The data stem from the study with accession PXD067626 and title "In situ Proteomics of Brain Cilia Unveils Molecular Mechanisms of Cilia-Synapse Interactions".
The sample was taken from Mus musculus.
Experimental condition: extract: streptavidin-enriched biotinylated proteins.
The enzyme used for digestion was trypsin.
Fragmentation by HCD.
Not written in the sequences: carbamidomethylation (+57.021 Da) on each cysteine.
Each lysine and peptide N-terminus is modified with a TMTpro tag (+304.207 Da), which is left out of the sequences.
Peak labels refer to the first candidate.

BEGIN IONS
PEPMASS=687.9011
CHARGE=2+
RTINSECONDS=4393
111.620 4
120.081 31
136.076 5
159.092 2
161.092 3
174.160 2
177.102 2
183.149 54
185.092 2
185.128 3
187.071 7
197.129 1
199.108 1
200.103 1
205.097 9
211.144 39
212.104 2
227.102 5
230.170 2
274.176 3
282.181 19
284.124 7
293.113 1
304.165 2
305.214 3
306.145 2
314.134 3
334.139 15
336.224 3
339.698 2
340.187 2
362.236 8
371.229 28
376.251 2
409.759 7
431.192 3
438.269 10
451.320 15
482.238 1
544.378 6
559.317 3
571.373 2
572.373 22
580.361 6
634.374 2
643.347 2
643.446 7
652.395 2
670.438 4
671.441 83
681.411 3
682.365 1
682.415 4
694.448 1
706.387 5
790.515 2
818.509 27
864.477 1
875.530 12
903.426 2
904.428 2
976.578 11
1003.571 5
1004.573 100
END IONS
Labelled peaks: 161.092 [y2], 274.176 [y3], 371.229 [y4], 362.236 [b1], 572.373 [b3], 671.441 [b4], 818.509 [b5], 875.530 [b6], 1004.573 [b7], 544.378 [a3], 643.446 [a4], 790.515 [a5], 976.578 [a7], 177.102 [int(FG-CO)], 183.149 [int(PL-CO)], 185.128 [int(IA)], 187.071 [int(GE)], 199.108 [int(EP-CO)], 205.097 [int(FG)], 211.144 [int(PL)], 227.102 [int(EP)], 282.181 [int(PIA)], 284.124 [int(GEP)], 304.165 [int(VFG)], 334.139 [int(FGE)], 340.187 [int(EPI)], 431.192 [int(FGEP)], 643.347 [int(PLVFGE)], 120.081 [imm F], 305.214 [intact tag]
Suggested sequence: GPLVFGEPIAA (0.99)
Molecular formula: C59[13C]7H104N12[15N]2O17
Error: -0.2 ppm
Explained intensity: 82%
Bond coverage: 8 of 10
Source protein: Dihydropyrimidinase-related protein 1 (Crmp1, P97427)
Termini: one end was not made by the enzyme
Residues the ladder does not order: P2-L3